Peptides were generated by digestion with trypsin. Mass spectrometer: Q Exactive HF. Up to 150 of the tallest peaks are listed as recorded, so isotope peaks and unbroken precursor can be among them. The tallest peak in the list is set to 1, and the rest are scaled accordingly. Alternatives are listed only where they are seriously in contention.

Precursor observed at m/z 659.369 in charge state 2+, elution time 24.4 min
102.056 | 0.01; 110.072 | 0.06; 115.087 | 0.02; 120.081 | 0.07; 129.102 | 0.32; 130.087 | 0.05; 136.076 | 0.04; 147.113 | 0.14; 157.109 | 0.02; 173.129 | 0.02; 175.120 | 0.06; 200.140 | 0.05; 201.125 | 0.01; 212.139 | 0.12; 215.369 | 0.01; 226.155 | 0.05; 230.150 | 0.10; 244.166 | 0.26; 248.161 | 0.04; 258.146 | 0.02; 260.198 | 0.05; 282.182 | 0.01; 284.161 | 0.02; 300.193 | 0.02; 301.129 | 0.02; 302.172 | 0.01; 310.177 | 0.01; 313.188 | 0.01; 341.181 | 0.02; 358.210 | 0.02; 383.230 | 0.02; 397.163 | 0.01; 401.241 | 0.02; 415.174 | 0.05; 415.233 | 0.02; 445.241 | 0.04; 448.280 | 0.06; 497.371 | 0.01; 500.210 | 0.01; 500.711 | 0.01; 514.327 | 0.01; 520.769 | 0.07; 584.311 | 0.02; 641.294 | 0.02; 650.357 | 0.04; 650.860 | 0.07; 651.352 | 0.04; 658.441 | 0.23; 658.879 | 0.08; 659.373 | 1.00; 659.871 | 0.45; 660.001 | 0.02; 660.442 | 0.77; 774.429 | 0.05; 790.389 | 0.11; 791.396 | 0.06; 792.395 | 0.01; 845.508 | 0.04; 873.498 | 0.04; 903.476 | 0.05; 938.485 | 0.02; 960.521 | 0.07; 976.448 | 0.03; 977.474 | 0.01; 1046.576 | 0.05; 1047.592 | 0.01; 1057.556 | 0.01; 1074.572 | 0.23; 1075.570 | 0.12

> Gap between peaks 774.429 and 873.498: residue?
Observed 99.069, residue mass 99.068, matched to valine (V).

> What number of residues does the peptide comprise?
It contains 11 residues.

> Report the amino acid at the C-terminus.
K, lysine.

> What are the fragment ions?
y1-H2O (129.102), y1-NH3 (130.087), imm(Y) (136.076), y1 (147.113), y2-H2O (226.155), y2 (244.166), y3-NH3 (341.181), y3 (358.210), y4 (445.241), p-NH3 2+ (650.860), p 2+ (659.373), p 2+ isotope (659.871), b6 (774.429), b7 (873.498), b8 (960.521), a9 (1046.576), b9 (1074.572), b9 isotope (1075.570)

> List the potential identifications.
RLIYNNVSNPK
Confidence: high

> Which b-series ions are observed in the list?
b6, b7, b8 and b9.